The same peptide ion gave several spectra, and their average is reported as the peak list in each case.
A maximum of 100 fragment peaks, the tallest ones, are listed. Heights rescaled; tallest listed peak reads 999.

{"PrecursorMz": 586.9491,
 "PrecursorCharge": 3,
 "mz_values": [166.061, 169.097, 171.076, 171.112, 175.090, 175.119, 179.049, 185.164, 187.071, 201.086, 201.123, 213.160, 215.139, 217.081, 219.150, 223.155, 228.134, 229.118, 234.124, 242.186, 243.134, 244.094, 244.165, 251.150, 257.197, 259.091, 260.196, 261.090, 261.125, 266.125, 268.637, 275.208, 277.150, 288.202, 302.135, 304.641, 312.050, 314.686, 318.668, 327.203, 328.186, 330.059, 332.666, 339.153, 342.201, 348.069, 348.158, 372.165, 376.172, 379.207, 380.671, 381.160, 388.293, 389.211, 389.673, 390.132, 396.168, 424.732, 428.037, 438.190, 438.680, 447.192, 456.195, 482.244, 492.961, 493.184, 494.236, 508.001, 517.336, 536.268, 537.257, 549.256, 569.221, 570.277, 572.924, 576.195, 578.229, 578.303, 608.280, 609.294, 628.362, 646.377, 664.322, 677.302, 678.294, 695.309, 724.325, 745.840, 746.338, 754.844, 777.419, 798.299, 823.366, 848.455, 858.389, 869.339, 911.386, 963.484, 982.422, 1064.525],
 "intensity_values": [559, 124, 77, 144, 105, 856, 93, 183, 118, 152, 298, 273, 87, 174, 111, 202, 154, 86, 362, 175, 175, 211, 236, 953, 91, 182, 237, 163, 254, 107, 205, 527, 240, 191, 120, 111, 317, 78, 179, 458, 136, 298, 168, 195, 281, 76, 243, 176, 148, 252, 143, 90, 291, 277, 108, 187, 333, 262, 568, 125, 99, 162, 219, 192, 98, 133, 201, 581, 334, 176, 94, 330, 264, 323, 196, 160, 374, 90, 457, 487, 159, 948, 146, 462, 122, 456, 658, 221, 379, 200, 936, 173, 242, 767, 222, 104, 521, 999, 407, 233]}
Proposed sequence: IHQDNSTDAMEEIKK (0.99)
PTMs: none; Molecular formula: C72H119N21O28S; Monoisotopic mass: 1757.8254 Da; Cleavages seen: 13 of 14; Source protein: ATP-dependent Clp protease ATP-binding subunit ClpA (clpA, P0ABH9); Taxon: Escherichia coli; Order not fixed by the main ion series: none
Labelled peaks:
275.208,y2
388.293,y3
517.336,y4
646.377,y5
777.419,y6
389.211,y6++
848.455,y7
424.732,y7++
963.484,y8
482.244,y8++
1064.525,y9
754.844,y13++
823.366,y14++
549.256,y14+++
251.150,b2
379.207,b3
494.236,b4
608.280,b5
304.641,b5++
695.309,b6
348.158,b6++
911.386,b8
456.195,b8++
982.422,b9
257.197,y2-H2O
628.362,y5-H2O
314.686,y5-H2O++
745.840,y13-H2O++
746.338,y13-NH3++
677.302,b6-H2O
678.294,b6-NH3
339.153,b6-H2O++
389.673,b7-H2O++
447.192,b8-H2O++
223.155,a2
187.071,int(DA)
215.139,int(EI-CO)
217.081,int(TD)
242.186,int(IK)
243.134,int(EI)
244.094,int(QD)
259.091,int(EE)
261.090,int(ME)
266.125,int(HQ)
390.132,int(MEE)

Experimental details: Sample source (organism): Escherichia coli. These are HCD spectra.